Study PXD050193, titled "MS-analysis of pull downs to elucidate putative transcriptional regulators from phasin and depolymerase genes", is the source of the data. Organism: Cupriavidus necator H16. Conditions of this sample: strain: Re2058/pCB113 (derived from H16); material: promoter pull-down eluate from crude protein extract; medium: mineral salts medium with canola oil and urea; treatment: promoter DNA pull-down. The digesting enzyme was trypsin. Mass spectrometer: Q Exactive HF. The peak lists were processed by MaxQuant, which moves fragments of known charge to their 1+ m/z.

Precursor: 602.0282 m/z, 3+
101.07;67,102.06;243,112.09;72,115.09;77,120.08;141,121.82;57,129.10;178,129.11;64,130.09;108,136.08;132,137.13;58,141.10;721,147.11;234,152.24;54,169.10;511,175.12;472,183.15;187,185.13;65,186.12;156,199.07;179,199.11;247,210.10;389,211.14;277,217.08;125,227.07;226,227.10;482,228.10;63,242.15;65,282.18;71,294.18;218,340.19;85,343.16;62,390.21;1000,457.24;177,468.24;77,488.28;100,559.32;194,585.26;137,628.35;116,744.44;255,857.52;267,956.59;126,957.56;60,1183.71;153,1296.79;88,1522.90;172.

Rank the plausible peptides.
IPAPELGAVVIK(cam)AALER
P(correct): 0.90

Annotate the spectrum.
* 175.12 = y1
* 211.14 = b2
* 857.52 = y7
* 744.44 = y6
* 102.06 = imm E
* 559.32 = y5
* 183.15 = a2
* 1522.90 = y14
* 1183.71 = y11
* 956.59 = y8
* 488.28 = y4
* 1296.79 = y12
* 340.19 = PEL internal
* 468.24 = PELGA internal
* 112.09 = imm R-NH3
* 282.18 = b3
* 242.15 = LGA internal
* 129.11 = imm R

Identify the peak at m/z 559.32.
The signal at m/z 559.32 is annotated y5: the last 5 residues (AALER), charge 1+.

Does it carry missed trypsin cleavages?
Zero missed sites.